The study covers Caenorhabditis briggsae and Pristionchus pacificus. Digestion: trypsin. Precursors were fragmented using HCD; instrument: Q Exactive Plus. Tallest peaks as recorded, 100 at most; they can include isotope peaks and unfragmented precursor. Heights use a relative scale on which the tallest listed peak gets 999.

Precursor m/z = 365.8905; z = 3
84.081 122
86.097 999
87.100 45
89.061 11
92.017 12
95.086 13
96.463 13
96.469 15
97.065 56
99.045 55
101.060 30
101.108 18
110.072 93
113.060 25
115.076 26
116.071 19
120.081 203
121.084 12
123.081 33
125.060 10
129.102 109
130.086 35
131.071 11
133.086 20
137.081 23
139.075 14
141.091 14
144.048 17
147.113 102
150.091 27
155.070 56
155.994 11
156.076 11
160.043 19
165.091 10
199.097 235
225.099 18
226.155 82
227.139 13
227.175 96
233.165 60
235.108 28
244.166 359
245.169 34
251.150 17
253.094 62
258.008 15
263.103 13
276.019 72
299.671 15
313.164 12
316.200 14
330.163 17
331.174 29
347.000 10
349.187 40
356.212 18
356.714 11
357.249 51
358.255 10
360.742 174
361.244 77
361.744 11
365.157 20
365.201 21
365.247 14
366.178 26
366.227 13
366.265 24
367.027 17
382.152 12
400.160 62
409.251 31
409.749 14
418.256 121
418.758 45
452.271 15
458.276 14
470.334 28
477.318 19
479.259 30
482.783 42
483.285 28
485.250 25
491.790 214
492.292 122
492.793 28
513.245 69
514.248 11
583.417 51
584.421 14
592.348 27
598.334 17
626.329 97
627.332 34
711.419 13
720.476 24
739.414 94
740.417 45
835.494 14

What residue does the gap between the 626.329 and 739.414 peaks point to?
The spacing comes out at 113.085. That corresponds to leucine or isoleucine (L/I), residue mass 113.084.

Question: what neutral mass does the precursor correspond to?
Neutral mass = 3 × (m/z − 1.00728) = 1094.650 Da.

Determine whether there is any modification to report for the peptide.
No, none to report.

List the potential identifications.
LFDHLLLPK
Conf.: secure, 99%

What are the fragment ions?
84.081 is Imm-K-NH3; 86.097 is Imm-L/I; 87.100 is Imm-L/I M+1; 101.108 is Imm-K; 110.072 is Imm-H; 120.081 is Imm-F; 121.084 is Imm-F M+1; 129.102 is y_1-H2O; 130.086 is y_1-NH3; 147.113 is y_1; 225.099 is internal DH-CO; 226.155 is y_2-H2O; 227.139 is y_2-NH3; 227.175 is internal LL; 233.165 is a_2; 235.108 is internal FD-CO; 244.166 is y_2; 245.169 is y_2 M+1; 251.150 is internal HL; 253.094 is internal DH; 263.103 is internal FD; 357.249 is y_3; 358.255 is y_3 M+1; 360.742 is y_6^2; 361.244 is y_6^2 M+1; 361.744 is y_6^2 M+2; 366.178 is internal DHL; 400.160 is internal FDH; 409.251 is y_7-H2O^2; 409.749 is y_7-H2O^2 M+1; 418.256 is y_7^2; 418.758 is y_7^2 M+1; 470.334 is y_4; 477.318 is internal HLLL; 479.259 is internal DHLL; 482.783 is y_8-H2O^2; 483.285 is y_8-H2O^2 M+1; 485.250 is a_4; 491.790 is y_8^2; 492.292 is y_8^2 M+1; 492.793 is y_8^2 M+2; 513.245 is b_4; 514.248 is b_4 M+1; 583.417 is y_5; 584.421 is y_5 M+1; 598.334 is a_5; 626.329 is b_5; 627.332 is b_5 M+1; 711.419 is a_6; 720.476 is y_6; 739.414 is b_6; 740.417 is b_6 M+1

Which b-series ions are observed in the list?
b4, b5 and b6.

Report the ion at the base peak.
The peak at m/z 86.097 is Imm-L/I: the immonium ion of leucine or isoleucine.

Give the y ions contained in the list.
y1, y2, y3, y4, y5, y6, y7 and y8.